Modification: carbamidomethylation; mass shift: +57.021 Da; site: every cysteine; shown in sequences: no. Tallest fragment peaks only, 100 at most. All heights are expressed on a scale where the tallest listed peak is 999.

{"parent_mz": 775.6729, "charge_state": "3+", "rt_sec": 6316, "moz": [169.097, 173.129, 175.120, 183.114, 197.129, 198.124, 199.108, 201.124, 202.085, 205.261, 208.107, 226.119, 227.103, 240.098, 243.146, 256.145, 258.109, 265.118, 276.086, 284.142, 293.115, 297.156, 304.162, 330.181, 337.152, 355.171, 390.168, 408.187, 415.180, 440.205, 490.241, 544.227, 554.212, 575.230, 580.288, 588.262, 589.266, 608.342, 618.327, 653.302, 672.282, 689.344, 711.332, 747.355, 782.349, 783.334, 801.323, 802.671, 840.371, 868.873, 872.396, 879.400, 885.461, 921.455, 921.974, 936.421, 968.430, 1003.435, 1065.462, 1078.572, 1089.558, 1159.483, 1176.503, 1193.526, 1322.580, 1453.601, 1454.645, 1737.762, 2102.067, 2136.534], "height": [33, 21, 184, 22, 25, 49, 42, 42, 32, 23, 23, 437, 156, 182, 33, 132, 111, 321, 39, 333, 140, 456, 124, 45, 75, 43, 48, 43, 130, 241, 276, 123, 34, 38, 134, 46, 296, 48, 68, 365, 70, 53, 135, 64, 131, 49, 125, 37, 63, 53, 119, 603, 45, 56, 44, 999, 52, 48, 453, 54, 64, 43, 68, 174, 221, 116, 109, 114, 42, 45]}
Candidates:
#1 YEPQAPWMEQEGPEYWER - confident
Elemental formula: C106H141N25O33S
Calculated mass: 2323.9844 Da
Intensity explained: 84%
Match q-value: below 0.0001
Observed mass: 2323.997 Da
Order not fixed by the main ion series: Y1-E2, Q4-A5, P6-W7
Annotation: 169.097: int(AP) | 175.120: y1 | 198.124: int(PQ-CO) | 199.108: int(EP-CO) | 226.119: int(PQ) | 227.103: int(EP) | 240.098: int(EQ-H2O) | 256.145: int(PW-CO) | 258.109: int(EQ) | 265.118: a2 | 284.142: int(PW) | 293.115: b2 | 297.156: int(PQA) | 304.162: y2 | 390.168: b3 | 415.180: int(PWM) | 440.205: y6^2 | 490.241: y3 | 544.227: int(PWME) | 575.230: int(WMEQ) | 580.288: int(PQAPW) | 588.262: y9-H2O^2 | 589.266: b5 | 653.302: y4 | 672.282: int(PWMEQ) | 711.332: int(PQAPWM) | 782.349: y5 | 801.323: int(PWMEQE) | 868.873: y13^2 | 872.396: b7 | 879.400: y6 | 936.421: y7 | 968.430: y15^2 | 1003.435: b8 | 1065.462: y8 | 1176.503: y9-NH3 | 1193.526: y9 | 1322.580: y10 | 1453.601: y11

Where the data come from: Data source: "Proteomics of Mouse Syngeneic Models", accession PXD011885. The sample derives from Mus musculus. Experimental condition: strain: A20; tumor type: B cell lymphoma; extract: membrane-enriched fraction. Peptides were generated by digestion with trypsin. The spectra come from Q Exactive, and fragmentation was by HCD.